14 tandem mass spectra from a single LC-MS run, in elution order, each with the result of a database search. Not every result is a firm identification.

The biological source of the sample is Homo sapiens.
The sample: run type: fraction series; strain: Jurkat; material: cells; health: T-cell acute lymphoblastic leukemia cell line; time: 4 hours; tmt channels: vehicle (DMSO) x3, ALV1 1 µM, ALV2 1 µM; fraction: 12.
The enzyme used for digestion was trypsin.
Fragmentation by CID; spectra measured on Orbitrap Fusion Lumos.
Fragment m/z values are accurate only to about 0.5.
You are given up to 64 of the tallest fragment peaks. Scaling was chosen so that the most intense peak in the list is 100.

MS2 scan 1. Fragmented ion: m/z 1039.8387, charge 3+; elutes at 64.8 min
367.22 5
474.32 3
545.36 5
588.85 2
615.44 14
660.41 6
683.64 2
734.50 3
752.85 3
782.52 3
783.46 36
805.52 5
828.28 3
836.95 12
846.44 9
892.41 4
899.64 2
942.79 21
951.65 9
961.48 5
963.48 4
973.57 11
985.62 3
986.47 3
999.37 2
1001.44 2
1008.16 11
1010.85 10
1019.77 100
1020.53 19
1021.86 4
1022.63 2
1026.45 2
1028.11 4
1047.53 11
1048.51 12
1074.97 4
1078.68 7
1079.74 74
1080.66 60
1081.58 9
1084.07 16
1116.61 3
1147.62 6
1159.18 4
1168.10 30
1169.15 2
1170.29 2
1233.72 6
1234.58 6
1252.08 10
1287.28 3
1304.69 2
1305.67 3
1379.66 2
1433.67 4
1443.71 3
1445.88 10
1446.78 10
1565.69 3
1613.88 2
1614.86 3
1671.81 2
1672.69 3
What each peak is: 474.32 y6; 545.36 y7; 660.41 y8; 846.44 y10; 961.48 y11; 1048.51 y12; 1147.62 y13; 1234.58 y14; 1305.67 y15; 1433.67 y16; 752.85 y17++; 1672.69 y19; 836.95 y19++; 1019.77 y23++; 1084.07 y24++; 1168.10 y26++; 1252.08 y28++; 615.44 b4; 783.46 b6; 951.65 b8; 1079.74 b9; 1445.88 b13; 1613.88 b15; 942.79 b18++; 1287.28 b25++; 1379.66 b28++; 1443.71 b30++; 1159.18 y26-H2O++; 1080.66 b9 13C; 1446.78 b13 13C
Interpretation: (+229.16)-GSLQPAPAQPPGDPAAQASVSN(+0.98)GEDAGGGAGR
Posterior probability: 99%
Error: -0.6 ppm
Intensity explained: 75%
Order taken from the database: G1-Q4, P5-A6, P7-A8, P10-D13, P14-A15, G23-E24, G29-A30, G31-R32

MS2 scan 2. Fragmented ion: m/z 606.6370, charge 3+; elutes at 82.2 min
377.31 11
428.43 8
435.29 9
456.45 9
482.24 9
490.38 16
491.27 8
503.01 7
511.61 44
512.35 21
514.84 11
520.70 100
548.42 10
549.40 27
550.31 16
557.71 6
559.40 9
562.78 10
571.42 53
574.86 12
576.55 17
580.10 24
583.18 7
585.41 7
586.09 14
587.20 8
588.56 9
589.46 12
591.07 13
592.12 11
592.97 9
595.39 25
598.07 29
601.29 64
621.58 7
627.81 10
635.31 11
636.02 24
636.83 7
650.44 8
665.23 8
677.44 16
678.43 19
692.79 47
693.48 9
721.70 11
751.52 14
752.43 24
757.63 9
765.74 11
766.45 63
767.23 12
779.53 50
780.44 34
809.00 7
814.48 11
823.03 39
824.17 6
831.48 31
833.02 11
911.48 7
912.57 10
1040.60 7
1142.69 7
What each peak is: 435.29 y3; 549.40 y4; 677.44 y5; 814.48 y6; 911.48 y7; 456.45 y7++; 520.70 y8++; 665.23 y10++; 721.70 y11++; 377.31 b1; 490.38 b2; 650.44 b3; 779.53 b4; 503.01 b6++; 571.42 b7++; 635.31 b8++; 692.79 b9++
Interpretation: (+229.16)-FIC(+57.02)EQD(-18.01)HQNFLR
Posterior probability: 85%
Error: +0.5 ppm
Intensity explained: 34%
Order taken from the database: F10-R12

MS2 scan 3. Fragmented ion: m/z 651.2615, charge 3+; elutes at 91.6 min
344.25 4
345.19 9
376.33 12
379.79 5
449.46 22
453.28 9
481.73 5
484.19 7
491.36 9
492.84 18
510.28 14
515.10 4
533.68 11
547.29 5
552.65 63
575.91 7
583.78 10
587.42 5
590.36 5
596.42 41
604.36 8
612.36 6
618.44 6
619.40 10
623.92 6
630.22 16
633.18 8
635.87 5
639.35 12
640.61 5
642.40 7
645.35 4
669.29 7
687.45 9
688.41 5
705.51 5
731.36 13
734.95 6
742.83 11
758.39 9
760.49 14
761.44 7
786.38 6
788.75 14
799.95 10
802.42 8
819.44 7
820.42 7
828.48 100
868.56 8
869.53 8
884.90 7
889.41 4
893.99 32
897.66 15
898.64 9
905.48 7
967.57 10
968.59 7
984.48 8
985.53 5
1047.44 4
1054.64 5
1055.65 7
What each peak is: 802.42 y9; 1047.44 y12; 345.19 b1; 630.22 b4; 687.45 b5; 758.39 b6; 905.48 b7; 510.28 b9++; 575.91 b10++; 604.36 b11++; 742.83 b14++; 799.95 b16++; 828.48 b17++; 893.99 b18++; 612.36 b4-H2O; 669.29 b5-H2O
Interpretation: (+229.16)-DPGMGAM(+15.99)GGMGGGM(+31.99)GGGMF
Posterior probability: 35%

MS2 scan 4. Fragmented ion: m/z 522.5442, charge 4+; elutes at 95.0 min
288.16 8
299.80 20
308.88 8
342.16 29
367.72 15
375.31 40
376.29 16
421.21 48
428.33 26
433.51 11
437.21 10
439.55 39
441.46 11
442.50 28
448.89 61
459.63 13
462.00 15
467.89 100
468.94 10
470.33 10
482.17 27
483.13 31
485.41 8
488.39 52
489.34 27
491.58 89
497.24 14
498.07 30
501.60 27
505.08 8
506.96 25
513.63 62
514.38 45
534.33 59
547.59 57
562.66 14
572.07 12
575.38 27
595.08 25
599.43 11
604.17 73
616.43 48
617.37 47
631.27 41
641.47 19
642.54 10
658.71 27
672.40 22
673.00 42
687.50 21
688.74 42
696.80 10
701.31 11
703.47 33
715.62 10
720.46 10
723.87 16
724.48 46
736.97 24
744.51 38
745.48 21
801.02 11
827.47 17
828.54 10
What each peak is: 375.31 y3; 488.39 y4; 616.43 y5; 308.88 y5++; 687.50 y6; 744.51 y7; 441.46 y8++; 498.07 y9++; 562.66 y10++; 631.27 y11++; 421.21 y11+++; 688.74 y12++; 723.87 y13++; 641.47 b4; 827.47 b6; 547.59 b8++; 604.17 b9++; 672.40 b10++; 534.33 b13+++; 470.33 y4-H2O; 599.43 y5-NH3; 485.41 a3; 483.13 y13+++ or b7++; 642.54 b4 13C; 745.48 y7 13C; 828.54 b6 13C
Interpretation: (+229.16)-VLAQADHELHGAQLSLR
Posterior probability: 99%
Error: -0.4 ppm
Intensity explained: 42%
Order taken from the database: V1-Q4, S15-R17

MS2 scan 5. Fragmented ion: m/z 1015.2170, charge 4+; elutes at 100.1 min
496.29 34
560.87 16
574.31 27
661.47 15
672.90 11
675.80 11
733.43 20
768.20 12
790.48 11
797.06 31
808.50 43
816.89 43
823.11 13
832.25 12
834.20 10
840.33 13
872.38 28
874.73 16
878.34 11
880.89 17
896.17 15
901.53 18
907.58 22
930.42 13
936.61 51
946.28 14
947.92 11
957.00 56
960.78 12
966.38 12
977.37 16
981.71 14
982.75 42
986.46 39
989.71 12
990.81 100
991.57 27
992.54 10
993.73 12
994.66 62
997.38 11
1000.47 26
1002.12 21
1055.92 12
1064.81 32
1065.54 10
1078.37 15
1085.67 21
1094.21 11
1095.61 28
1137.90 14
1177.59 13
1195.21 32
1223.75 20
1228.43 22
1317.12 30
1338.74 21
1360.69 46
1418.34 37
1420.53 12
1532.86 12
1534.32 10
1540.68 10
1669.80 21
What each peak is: 496.29 y5++; 560.87 y6++; 816.89 y10++; 1195.21 y16++; 797.06 y16+++; 840.33 y17+++; 1317.12 y18++; 1360.69 y19++; 907.58 y19+++; 1418.34 y20++; 1532.86 y22++; 574.31 b4; 661.47 b5; 808.50 b6; 994.66 b7; 1095.61 b8; 1223.75 b9; 1338.74 b10; 1540.68 b12; 1669.80 b13; 957.00 b15++; 1085.67 b17++; 1534.32 b24++; 768.20 y10-H3PO4++; 896.17 y12-H3PO4++; 960.78 y13-H3PO4++; 790.48 b6-H2O; 947.92 b15-H2O++; 733.43 y2 or y9++; 990.81 parent-H3PO4++++
Interpretation: (+229.16)-STGVSFWTQDSDENEQEQQS(+79.97)DTEEGSNK(+229.16)K(+229.16)
Posterior probability: 95%
Error: +1.7 ppm
Intensity explained: 58%
Order taken from the database: S1-V4, N14-E15, Q16-E17, S20-E23, G25-K29

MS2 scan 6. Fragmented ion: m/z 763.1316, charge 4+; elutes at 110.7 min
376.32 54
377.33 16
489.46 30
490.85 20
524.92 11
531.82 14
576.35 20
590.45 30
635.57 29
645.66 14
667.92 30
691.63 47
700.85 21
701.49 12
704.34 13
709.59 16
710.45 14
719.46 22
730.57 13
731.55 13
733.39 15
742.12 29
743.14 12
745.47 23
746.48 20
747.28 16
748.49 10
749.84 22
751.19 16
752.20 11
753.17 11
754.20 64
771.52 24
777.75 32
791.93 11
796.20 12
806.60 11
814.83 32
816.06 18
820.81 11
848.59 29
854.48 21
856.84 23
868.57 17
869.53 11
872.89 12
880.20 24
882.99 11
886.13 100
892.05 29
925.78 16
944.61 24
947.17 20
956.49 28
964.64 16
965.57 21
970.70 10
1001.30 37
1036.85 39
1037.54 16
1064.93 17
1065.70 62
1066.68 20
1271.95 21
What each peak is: 376.32 y1; 489.46 y2; 590.45 y3; 719.46 y4; 806.60 y5; 524.92 y8++; 490.85 b7++; 635.57 b9++; 700.85 b10++; 880.20 b13++; 944.61 b14++; 1001.30 b15++; 1036.85 b16++; 1064.93 b17++; 576.35 b3-H2O; 377.33 y1 13C
Interpretation: (+229.16)-NHLSGEIC(+57.02)EMQTEELAGNSETLK(+229.16) picked at isotope +1
Posterior probability: 95%
Intensity explained: 28%
Order taken from the database: N1-I7, C8-E9, Q11-E13

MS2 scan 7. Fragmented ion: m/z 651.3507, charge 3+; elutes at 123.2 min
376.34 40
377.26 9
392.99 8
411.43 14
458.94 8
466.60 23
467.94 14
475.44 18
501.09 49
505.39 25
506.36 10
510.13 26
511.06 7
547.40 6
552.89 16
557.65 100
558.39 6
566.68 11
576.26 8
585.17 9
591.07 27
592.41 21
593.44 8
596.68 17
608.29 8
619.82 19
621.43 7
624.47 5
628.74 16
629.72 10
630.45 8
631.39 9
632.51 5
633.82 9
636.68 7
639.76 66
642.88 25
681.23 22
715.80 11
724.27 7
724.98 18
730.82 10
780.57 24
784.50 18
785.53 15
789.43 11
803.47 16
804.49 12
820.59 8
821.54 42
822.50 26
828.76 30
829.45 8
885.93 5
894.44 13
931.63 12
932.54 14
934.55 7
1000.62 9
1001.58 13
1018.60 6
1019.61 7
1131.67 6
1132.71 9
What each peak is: 376.34 y1; 505.39 y2; 592.41 y3; 821.54 y6; 411.43 y6++; 934.55 y7; 467.94 y7++; 585.17 y9++; 784.50 b5; 931.63 b6; 1018.60 b7; 510.13 b7++; 1131.67 b8; 566.68 b8++; 681.23 b11++; 724.27 b12++; 631.39 y4-H2O; 803.47 y6-H2O; 1000.62 b7-H2O; 501.09 b7-H2O++; 557.65 b8-H2O++; 377.26 y1 13C; 506.36 y2 13C; 593.44 y3 13C; 822.50 y6 13C
Interpretation: (+229.16)-ESPLQFSLN(+0.98)GGSEK(+229.16)
Posterior probability: 90%
Error: -0.1 ppm
Intensity explained: 49%
Order taken from the database: E1-Q5, N9-G11

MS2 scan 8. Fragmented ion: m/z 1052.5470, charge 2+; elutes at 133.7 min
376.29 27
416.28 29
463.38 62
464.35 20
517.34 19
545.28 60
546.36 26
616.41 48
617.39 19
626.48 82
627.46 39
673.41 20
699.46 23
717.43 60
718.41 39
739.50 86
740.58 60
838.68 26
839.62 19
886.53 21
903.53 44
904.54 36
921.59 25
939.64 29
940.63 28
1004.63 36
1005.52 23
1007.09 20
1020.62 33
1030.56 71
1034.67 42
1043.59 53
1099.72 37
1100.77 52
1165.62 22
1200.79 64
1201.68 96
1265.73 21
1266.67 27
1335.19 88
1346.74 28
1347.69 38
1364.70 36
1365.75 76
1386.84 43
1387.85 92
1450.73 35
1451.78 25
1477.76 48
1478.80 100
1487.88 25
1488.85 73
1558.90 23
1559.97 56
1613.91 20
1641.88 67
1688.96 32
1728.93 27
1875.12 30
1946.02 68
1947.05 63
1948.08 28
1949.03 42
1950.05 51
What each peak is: 376.29 y1; 463.38 y2; 626.48 y3; 739.50 y4; 838.68 y5; 939.64 y6; 1099.72 y7; 1200.79 y8; 1386.84 y9; 1487.88 y10; 1558.90 y11; 416.28 b2; 545.28 b3; 616.41 b4; 717.43 b5; 903.53 b6; 1004.63 b7; 1265.73 b9; 1364.70 b10; 1477.76 b11; 921.59 y6-H2O; 699.46 b5-H2O; 886.53 b6-NH3; 1346.74 b10-H2O; 517.34 a3; 464.35 y2 13C; 546.36 b3 13C; 617.39 b4 13C; 627.46 y3 13C; 1005.52 b7 13C
Interpretation: (+229.16)-GEEATWTC(+57.02)TVLYSK(+229.16) picked at isotope +1
Posterior probability: 99%
Intensity explained: 41%
Order taken from the database: G1-E2

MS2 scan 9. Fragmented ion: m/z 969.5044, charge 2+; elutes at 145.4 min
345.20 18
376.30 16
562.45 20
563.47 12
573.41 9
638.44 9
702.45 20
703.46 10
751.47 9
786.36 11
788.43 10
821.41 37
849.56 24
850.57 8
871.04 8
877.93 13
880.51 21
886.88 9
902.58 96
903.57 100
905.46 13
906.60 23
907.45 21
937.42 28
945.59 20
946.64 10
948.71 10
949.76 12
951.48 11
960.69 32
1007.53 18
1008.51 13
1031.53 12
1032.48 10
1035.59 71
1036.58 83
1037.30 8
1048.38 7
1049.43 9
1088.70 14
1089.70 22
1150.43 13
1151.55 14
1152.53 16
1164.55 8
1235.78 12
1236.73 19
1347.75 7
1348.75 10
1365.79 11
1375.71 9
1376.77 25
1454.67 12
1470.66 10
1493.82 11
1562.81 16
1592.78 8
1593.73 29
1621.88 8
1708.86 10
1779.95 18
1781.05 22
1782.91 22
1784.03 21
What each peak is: 376.30 y1; 562.45 y2; 902.58 y5; 1031.53 y6; 1088.70 y7; 1235.78 y8; 573.41 b4; 702.45 b5; 849.56 b6; 906.60 b7; 1035.59 b8; 1375.71 b11; 788.43 y4-NH3; 1007.53 a8; 703.46 b5 13C; 850.57 b6 13C
Interpretation: (+229.16)-SGAQEFGEPGWWK(+229.16) picked at isotope +1
Posterior probability: 99%
Intensity explained: 30%
Order taken from the database: S1-Q4, P9-W11

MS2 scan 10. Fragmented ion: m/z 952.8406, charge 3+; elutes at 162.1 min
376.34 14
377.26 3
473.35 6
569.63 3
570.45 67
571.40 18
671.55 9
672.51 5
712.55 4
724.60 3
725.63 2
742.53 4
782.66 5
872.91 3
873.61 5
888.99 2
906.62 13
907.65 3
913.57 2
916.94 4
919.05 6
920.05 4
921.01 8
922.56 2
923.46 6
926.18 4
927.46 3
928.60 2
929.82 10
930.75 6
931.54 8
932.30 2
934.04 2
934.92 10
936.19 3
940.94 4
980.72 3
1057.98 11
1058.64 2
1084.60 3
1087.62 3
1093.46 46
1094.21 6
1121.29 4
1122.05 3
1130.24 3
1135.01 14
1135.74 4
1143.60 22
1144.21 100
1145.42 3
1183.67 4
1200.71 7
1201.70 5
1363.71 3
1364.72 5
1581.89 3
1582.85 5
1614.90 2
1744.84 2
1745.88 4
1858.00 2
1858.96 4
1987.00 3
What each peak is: 376.34 y1; 473.35 y2; 570.45 y3; 671.55 y4; 742.53 y5; 712.55 b5; 913.57 b7; 1087.62 b9; 1200.71 b10; 1363.71 b11; 1581.89 b13; 1744.84 b14; 872.91 b14++; 1858.00 b15; 929.82 b15++; 1057.98 b17++; 1093.46 b18++; 1143.60 b19++; 724.60 y5-H2O; 980.72 y7-H2O; 1135.01 b19-H2O++ or b19-NH3++; 377.26 y1 13C; 571.40 y3 13C; 672.51 y4 13C; 1201.70 b10 13C
Interpretation: (+229.16)-GPQTVNSSSIYSMYLQQATPPK(+229.16) picked at isotope +1
Posterior probability: 99%
Intensity explained: 50%
Order taken from the database: G1-V5, N6-S7, S12-M13

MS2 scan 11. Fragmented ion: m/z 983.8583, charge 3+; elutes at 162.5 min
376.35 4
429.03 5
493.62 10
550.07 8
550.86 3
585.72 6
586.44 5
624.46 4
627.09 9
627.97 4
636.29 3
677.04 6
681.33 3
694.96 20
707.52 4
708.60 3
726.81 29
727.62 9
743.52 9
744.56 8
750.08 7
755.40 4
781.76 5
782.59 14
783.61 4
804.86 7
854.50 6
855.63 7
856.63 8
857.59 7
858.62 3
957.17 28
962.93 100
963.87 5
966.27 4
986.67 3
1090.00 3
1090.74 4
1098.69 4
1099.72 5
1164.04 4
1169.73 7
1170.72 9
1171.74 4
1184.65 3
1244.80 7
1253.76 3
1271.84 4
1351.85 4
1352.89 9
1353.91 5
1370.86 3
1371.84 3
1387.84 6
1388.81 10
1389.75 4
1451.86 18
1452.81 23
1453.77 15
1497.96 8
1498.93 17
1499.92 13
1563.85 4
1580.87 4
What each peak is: 376.35 y1; 624.46 y3; 1169.73 y7; 1451.86 y10; 726.81 y10++; 986.67 b7; 1099.72 b8; 1170.72 b9; 1271.84 b10; 1370.86 b11; 1498.93 b12; 750.08 b12++; 1253.76 b10-H2O; 1352.89 b11-H2O; 677.04 b11-H2O++; 1171.74 b9 13C; 1353.91 b11-H2O 13C; 1371.84 b11 13C; 1499.92 b12 13C
Interpretation: (+229.16)-LNATN(+0.98)IELATVQPGQNFHM(+15.99)FTK(+229.16)
Posterior probability: 50%
Runners-up: (+229.16)-LN(+0.98)ATNIELATVQPGQNFHM(+15.99)FTK(+229.16) (40%)
Same sequence; the site is what is uncertain.

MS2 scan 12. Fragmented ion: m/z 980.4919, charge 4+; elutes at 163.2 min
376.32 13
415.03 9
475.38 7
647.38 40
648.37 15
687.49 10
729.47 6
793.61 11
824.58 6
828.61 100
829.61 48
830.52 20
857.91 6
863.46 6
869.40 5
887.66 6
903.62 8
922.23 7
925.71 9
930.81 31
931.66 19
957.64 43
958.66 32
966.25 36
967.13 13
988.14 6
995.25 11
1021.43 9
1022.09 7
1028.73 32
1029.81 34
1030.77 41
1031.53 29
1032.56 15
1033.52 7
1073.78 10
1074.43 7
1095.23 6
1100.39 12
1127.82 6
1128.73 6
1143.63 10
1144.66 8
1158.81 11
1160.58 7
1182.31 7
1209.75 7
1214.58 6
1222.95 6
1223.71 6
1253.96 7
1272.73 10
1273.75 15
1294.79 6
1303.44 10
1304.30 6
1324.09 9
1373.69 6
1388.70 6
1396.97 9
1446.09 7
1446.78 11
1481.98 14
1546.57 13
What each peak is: 376.32 y1; 475.38 y2; 828.61 y6; 415.03 y6++; 957.64 y7; 1028.73 y8; 1127.82 y9; 930.81 y17++; 966.25 y18++; 1158.81 y22++; 1273.75 y24++; 1324.09 y25++; 647.38 b5; 1272.73 b11; 1373.69 b12; 687.49 b12++; 995.25 b18++; 1030.77 b19++; 1396.97 b27++; 1481.98 b29++; 1546.57 b30++; 1209.75 b23-H2O++; 1294.79 b25-H2O++; 648.37 b5 13C; 829.61 y6 13C; 958.66 y7 13C; 1128.73 y9 13C
Interpretation: (+229.16)-GGSSEPGTELQTTEQ(+0.98)QAGASASMAVDAVAEPANAVK(+229.16)
Posterior probability: 25%
Runners-up: (+229.16)-GGSSEPGTELQTTEQQ(+0.98)AGASASMAVDAVAEPANAVK(+229.16) (25%); (+229.16)-GGSSEPGTELQTTEQQAGASASMAVDAVAEPANAVK(+229.16) picked at isotope +1 (20%); (+229.16)-GGSSEPGTELQTTEQQAGASASMAVDAVAEPAN(+0.98)AVK(+229.16) (5%)

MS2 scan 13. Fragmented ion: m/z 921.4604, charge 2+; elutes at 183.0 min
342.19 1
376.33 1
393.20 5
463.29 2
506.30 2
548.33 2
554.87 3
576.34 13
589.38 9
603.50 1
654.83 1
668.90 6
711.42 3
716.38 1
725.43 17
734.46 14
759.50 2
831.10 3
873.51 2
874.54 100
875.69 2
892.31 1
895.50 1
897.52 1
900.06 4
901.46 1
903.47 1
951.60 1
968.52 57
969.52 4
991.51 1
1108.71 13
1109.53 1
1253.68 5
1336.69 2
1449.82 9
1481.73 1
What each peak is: 393.20 y3; 506.30 y4; 734.46 y6; 968.52 y8; 1253.68 y11; 589.38 b3; 759.50 b5; 874.54 b6; 1108.71 b8; 554.87 b8++; 1336.69 b10; 668.90 b10++; 1449.82 b11; 725.43 b11++; 831.10 b13++; 716.38 y6-H2O; 875.69 b6 13C; 969.52 y8 13C; 1109.53 b8 13C
Interpretation: (+229.16)-MLDGLDPHPMLPNY
Posterior probability: 99%
Error: +0.4 ppm
Intensity explained: 86%
Order taken from the database: M1-D3, G4-L5, P7-H8, P9-M10, P12-N13

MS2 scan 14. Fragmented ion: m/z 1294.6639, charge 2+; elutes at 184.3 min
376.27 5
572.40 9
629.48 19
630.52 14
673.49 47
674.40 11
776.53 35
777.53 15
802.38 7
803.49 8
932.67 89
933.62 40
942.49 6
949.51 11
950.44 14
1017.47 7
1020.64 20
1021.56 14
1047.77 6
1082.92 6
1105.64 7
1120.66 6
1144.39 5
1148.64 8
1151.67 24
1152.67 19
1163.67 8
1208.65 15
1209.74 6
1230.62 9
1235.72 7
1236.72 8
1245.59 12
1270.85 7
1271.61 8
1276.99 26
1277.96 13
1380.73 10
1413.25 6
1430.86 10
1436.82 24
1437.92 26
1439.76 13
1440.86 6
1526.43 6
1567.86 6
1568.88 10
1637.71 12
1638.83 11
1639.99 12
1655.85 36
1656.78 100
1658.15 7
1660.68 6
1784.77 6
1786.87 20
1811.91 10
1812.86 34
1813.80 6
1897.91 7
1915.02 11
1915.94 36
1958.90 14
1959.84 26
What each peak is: 376.27 y1; 572.40 y3; 629.48 y4; 776.53 y5; 932.67 y7; 1047.77 y8; 1148.64 y9; 1235.72 y10; 1436.82 y13; 1567.86 y14; 1915.02 y17; 673.49 b4; 802.38 b5; 949.51 b6; 1020.64 b7; 1151.67 b8; 1208.65 b9; 1439.76 b12; 1655.85 b14; 1811.91 b16; 1958.90 b17; 1897.91 y17-NH3; 674.40 b4 13C; 777.53 y5 13C; 933.62 y7 13C; 1021.56 b7 13C; 1152.67 b8 13C; 1209.74 b9 13C; 1437.92 y13 13C; 1440.86 b12 13C
Interpretation: (+229.16)-TNLDEFAMGSGSTDGVFGPVK(+229.16) picked at isotope +1
Posterior probability: 99%
Intensity explained: 54%
Order taken from the database: T1-D4, S10-G11, G15-V16, P19-V20